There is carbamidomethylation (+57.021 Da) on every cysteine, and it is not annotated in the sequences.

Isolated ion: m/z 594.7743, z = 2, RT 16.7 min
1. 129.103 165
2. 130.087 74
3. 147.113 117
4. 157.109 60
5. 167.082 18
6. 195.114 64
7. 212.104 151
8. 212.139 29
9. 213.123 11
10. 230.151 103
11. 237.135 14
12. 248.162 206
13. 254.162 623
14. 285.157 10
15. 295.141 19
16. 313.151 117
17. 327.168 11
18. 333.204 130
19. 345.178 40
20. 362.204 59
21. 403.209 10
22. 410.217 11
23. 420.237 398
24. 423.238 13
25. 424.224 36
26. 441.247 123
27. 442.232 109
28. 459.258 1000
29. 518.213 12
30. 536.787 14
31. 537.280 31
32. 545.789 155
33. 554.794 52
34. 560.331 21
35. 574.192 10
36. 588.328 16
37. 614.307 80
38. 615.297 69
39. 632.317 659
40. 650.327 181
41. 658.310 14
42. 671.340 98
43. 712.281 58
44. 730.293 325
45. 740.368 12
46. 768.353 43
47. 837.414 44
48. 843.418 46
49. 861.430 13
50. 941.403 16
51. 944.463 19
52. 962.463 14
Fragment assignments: 147.113 y1, 248.162 y2, 362.204 y3, 459.258 y4, 671.340 y6, 254.162 b2, 518.213 b4, 730.293 b6, 129.103 y1-H2O, 130.087 y1-NH3, 230.151 y2-H2O, 345.178 y3-NH3, 441.247 y4-H2O, 442.232 y4-NH3, 327.168 y6-H2O++, 740.368 y7-H3PO4, 837.414 y8-H3PO4, 237.135 b2-NH3, 333.204 b3-H2O, 420.237 b4-H3PO4, 632.317 b6-H3PO4, 712.281 b6-H2O, 843.418 b8-H3PO4, 944.463 b9-H3PO4, 545.789 parent-H3PO4++, 195.114 internal-PP, 212.104 internal-PN, 295.141 internal-PNT-H2O, 313.151 internal-PNT, 574.192 internal-PPS(+79.97)PD
Proposed sequence: RPPS(+79.97)PDPNTK 0.99
Chemical formula: C47H78N15O19P | Precursor mass error: +0.4 ppm | Intensity explained: 87% | Bonds covered: 6 of 9 | Neutral mass: 1187.534 Da | Order not shown by the fragments: R1-P2, P3-S4, P5-D6

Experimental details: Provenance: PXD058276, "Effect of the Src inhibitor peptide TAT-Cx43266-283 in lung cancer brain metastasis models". The biological material was derived from Mus musculus. The study tests whether the Src inhibitor peptide TAT-Cx43266-283 acts against lung cancer brain metastasis, using cancer stem cells from the murine LLC lung cancer line in vitro and as intracranial implants in immunocompetent mice. Phosphoproteomics of cells or brain tumour tissue was used to find signalling pathways changed by the peptide. The sample: extract: phosphopeptides (titanium dioxide enrichment). The protease here was trypsin. The mass spectrometer was Q Exactive.